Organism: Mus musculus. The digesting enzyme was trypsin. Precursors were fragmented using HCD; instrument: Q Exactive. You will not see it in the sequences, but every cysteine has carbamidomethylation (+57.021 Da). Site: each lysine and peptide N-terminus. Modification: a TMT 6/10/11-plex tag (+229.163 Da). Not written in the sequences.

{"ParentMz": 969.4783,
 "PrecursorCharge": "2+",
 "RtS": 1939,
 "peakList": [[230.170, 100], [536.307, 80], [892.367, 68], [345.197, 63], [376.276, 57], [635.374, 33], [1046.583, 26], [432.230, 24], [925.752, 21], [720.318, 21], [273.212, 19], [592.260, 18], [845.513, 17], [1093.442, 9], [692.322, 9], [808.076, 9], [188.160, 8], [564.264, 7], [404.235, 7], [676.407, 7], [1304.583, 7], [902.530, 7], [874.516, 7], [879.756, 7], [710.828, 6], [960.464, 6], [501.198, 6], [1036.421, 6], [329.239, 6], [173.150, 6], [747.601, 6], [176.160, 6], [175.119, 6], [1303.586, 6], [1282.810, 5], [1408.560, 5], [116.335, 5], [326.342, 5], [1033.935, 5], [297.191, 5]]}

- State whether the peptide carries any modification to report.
  No modification to report.

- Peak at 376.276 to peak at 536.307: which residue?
  Peak-to-peak difference 160.031; matches cysteine (C) with carbamidomethylation, residue mass 160.031.

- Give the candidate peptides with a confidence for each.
  DSCQGDSGGPLVCK
Chance of being right: 99%
Next best: -

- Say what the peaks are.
  y1+ 376.28 | y2+ 536.31 | y3+ 635.37 | y5+ 845.51 | y6+ 902.53 | y8+ 1046.58 | b1+ 345.20 | b2+ 432.23 | b3+ 592.26 | b4+ 720.32 | b6+ 892.37 | b8+ 1036.42 | b9+ 1093.44 | b11+ 1303.59 | a2+ 404.24 | a3+ 564.26 | a4+ 692.32 | precursor-H2O++ 960.46 | whole tag 230.17 | b11+ isotope 1304.58

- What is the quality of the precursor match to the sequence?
  Taking 969.4767 as the calculated m/z, the error equals +1.7 ppm.

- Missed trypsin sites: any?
  No missed sites.

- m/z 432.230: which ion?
  m/z 432.230 is assigned as b2+, that is, the first 2 residues (DS), charge 1+.